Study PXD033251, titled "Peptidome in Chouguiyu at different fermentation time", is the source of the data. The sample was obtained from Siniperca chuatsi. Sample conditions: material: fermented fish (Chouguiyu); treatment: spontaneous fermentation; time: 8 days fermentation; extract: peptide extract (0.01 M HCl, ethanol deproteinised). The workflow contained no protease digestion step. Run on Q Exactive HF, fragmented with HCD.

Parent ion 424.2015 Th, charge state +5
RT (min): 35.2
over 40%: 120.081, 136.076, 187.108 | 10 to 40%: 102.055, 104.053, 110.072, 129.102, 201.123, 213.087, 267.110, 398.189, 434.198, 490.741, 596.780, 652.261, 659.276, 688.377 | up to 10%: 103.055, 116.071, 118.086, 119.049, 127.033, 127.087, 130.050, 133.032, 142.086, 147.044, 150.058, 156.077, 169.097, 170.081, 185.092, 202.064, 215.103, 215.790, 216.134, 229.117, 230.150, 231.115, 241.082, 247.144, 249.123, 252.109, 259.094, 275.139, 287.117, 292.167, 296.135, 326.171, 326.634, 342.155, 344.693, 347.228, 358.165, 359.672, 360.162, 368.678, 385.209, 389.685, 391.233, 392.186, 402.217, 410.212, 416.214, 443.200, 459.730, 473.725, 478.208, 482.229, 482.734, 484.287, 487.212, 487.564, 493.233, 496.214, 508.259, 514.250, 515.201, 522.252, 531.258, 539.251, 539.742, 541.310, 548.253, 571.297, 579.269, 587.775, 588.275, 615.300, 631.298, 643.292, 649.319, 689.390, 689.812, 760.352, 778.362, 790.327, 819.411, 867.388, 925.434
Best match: YKVEEEFPDLSKHNNHM (high)
Modified residues: none; Elemental formula: C93H137N25O30S; Calculated mass: 2115.9684 Da; Error: +1.3 ppm; Share of listed intensity explained: 56%; Bonds covered: 12 of 16; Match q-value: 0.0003
Fragment assignments:
  150.058 y1
  287.117 y2
  515.201 y4
  652.261 y5
  326.634 y5++
  867.388 y7
  434.198 y7++
  490.741 y8++
  548.253 y9++
  596.780 y10++
  398.189 y10+++
  292.167 b2
  391.233 b3
  649.319 b5
  778.362 b6
  389.685 b6++
  925.434 b7
  482.229 y8-NH3++
  539.251 y9-H2O++
  539.742 y9-NH3++
  587.775 y10-H2O++
  275.139 b2-NH3
  760.352 b6-H2O
  185.092 internal PD-CO
  201.123 internal LS
  213.087 internal PD
  216.134 internal SK
  229.117 internal VE
  241.082 internal EE-H2O
  252.109 internal HN
  259.094 internal EE
  326.171 internal PDL
  102.055 Imm-E
  104.053 Imm-M
  110.072 Imm-H
  120.081 Imm-F
  136.076 Imm-Y
  588.275 y10-H2O++ M+1